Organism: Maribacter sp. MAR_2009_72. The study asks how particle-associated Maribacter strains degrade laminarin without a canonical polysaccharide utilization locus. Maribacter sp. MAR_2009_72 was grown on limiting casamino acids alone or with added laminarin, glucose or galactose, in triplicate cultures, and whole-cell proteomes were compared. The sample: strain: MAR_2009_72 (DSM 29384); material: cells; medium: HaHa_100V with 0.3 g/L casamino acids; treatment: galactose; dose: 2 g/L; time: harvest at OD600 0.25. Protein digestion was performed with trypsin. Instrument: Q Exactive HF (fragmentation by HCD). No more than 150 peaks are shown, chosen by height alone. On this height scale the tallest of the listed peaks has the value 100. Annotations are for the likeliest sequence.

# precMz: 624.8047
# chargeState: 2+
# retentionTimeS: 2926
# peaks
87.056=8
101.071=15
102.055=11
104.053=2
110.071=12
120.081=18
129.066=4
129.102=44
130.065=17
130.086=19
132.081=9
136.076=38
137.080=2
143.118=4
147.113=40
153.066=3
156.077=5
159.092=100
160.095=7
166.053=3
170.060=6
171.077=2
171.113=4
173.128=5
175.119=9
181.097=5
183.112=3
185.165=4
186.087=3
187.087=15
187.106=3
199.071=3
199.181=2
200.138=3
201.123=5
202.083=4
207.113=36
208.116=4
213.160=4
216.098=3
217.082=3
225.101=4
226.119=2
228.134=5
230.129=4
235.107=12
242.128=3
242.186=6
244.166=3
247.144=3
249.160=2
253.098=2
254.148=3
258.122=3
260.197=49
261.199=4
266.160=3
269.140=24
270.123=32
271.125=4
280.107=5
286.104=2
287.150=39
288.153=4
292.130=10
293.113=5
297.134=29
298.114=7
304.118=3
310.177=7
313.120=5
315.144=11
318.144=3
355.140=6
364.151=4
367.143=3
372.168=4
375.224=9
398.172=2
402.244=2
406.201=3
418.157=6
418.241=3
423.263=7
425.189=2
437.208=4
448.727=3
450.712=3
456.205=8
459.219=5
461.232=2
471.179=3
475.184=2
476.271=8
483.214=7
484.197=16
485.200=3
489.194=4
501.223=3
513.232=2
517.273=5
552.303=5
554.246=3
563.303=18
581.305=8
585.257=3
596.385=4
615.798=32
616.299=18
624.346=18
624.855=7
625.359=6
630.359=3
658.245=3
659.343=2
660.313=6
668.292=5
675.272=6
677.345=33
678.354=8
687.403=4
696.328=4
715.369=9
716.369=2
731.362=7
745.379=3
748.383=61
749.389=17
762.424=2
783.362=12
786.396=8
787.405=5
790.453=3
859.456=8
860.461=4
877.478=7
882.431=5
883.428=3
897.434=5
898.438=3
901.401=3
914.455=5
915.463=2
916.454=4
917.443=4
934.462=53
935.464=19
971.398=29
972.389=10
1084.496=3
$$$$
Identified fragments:
147.113  y1 +K
260.197  y2 +L
375.224  y3 +D
476.271  y4 +T
563.303  y5 +S
677.345  y6 +N
748.383  y7 +A
934.462  y8 +W
315.144  b2 +QW
501.223  b3 +W
129.102  y1-18
130.086  y1-17
242.186  y2-18
660.313  y6-17
731.362  y7-17
916.454  y8-18
917.443  y8-17
459.219  y8-17^2
297.134  b2-18
483.214  b3-18
484.197  b3-17
554.246  b4-18
668.292  b5-18
971.398  b8-18
972.389  b8-17
101.071  a1
287.150  a2
615.798  precursor-18^2
186.087  internal AN
199.071  internal TD-18
202.083  internal NS
217.082  internal TD
230.129  internal WA-28
258.122  internal WA
372.168  internal WAN
418.157  internal NSTD
87.056  immonium N
159.092  immonium W
160.095  immonium W iso1
261.199  y2 iso1
288.153  a2 iso1
485.200  b3-17 iso1
616.299  precursor-18^2 iso1
678.354  y6 iso1
749.389  y7 iso1
935.464  y8 iso1
Interpretation: QWWANSTDLK [almost certain]
PTMs: none; Monoisotopic mass: 1247.5935 Da; Share of listed intensity explained: 56%; Cleavages seen: 8 of 9